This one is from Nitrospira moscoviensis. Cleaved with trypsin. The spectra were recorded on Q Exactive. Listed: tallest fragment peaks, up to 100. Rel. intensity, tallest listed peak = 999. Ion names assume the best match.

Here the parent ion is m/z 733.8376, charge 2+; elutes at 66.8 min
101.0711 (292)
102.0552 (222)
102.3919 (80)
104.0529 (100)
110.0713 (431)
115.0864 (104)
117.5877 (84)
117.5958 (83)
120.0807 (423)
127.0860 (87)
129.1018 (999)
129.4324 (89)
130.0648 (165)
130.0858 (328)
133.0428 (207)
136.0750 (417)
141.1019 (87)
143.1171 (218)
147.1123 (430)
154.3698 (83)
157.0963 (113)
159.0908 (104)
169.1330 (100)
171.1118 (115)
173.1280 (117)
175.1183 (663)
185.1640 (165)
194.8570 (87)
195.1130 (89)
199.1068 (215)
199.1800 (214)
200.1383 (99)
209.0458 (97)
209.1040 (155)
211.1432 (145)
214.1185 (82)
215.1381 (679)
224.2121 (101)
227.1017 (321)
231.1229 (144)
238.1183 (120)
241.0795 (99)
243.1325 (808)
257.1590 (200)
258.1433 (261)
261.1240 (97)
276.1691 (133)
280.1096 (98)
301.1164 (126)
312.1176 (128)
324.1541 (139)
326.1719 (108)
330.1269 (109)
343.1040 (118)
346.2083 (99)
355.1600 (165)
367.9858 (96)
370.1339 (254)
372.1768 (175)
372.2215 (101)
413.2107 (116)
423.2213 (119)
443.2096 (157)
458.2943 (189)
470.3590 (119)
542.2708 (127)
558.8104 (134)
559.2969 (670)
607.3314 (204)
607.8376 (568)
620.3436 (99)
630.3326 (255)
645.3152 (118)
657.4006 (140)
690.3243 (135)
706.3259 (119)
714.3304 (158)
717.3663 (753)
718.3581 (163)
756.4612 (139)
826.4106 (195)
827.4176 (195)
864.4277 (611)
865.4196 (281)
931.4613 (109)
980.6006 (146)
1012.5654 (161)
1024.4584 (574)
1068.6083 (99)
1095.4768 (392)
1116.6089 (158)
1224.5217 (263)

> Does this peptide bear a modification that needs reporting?
Yes, this peptide has carbamidomethylation on C5.

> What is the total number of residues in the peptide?
The peptide is 12 residues long.

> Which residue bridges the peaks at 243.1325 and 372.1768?
The peaks are 129.0443 apart, matching glutamate (E) with residue mass 129.0426.

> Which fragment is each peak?
175.1183 is y1 +R | 276.1691 is y2 +T | 559.2969 is y4 +PW | 630.3326 is y5 +A | 717.3663 is y6 +S | 864.4277 is y7 +F | 1024.4584 is y8 +C[Carbamidomethyl] | 243.1325 is b2 +LE | 372.1768 is b3 +E | 443.2096 is b4 +A | 542.2708 is y4-NH3 | 215.1381 is a2 | 312.1176 is EEA-H2O internal | 330.1269 is EEA internal | 102.0552 is Imm-E | 120.0807 is Imm-F | 133.0428 is Imm-C(cam) | 159.0908 is Imm-W

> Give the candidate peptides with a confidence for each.
1. LEEAC[Carbamidomethyl]FSAPWTR - firm